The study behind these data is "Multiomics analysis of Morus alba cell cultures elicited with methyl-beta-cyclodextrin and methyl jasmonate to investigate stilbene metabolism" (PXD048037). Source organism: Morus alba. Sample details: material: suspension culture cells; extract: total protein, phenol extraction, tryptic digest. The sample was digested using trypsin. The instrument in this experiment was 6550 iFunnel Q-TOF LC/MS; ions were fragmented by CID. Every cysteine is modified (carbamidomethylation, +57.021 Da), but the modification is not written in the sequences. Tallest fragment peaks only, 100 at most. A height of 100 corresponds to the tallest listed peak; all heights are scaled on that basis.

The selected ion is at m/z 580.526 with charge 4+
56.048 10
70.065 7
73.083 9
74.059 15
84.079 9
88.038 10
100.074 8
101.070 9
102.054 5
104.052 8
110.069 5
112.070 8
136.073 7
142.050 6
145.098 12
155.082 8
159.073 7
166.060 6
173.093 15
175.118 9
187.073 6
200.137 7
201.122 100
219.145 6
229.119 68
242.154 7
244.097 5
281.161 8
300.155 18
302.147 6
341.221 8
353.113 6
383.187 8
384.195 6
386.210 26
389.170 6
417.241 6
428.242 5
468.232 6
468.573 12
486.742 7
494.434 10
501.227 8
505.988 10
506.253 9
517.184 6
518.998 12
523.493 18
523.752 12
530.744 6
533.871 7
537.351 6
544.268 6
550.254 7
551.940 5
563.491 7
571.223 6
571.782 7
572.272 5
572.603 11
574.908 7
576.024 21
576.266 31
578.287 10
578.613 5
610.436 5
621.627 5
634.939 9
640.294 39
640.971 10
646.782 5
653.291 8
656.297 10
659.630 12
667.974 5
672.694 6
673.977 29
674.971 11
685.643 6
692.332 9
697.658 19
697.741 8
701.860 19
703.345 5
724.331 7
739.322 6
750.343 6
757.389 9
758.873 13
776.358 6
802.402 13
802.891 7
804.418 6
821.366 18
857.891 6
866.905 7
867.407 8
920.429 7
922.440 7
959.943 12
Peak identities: 175.118 (y_1 +R); 386.210 (y_3 +PN); 922.440 (y_9); 701.860 (y_13^2+); 468.232 (y_13^3+); 758.873 (y_14^2+ +N); 506.253 (y_14^3+); 802.402 (y_15^2+ +S); 866.905 (y_16^2+ +E); 578.287 (y_16^3+); 959.943 (y_18^2+ +GE); 640.294 (y_18^3+); 673.977 (y_19^3+ +T); 697.658 (y_20^3+ +A); 523.493 (y_20^4+); 229.119 (b_2 +DL); 300.155 (b_3 +A); 857.891 (y_16-18^2+); 383.187 (b_4-18); 88.038 (a_1); 201.122 (a_2); 576.024 (prec-18^4+); 576.266 (prec-17^4+); 145.098 (int AT-28); 155.082 (int AT-18); 173.093 (int AT); 70.065 (imm P); 74.059 (imm T); 102.054 (imm E); 110.069 (imm H); 867.407 (y_16^2+ 13C)
Best match: DLATGEESNPFVHGAGHVDPNR
Estimated confidence: high, 90%
Mods: none; Elemental formula: C98H147N31O35; Intensity explained: 53%; Bond coverage: 10 of 21; Source protein: Subtilisin-like protease (L484_008170, W9SXT6); Measured neutral mass: 2318.075 Da; Stretches of unproven order: D1-L2, G5-E6, P10-H13, G14-D19, P20-N21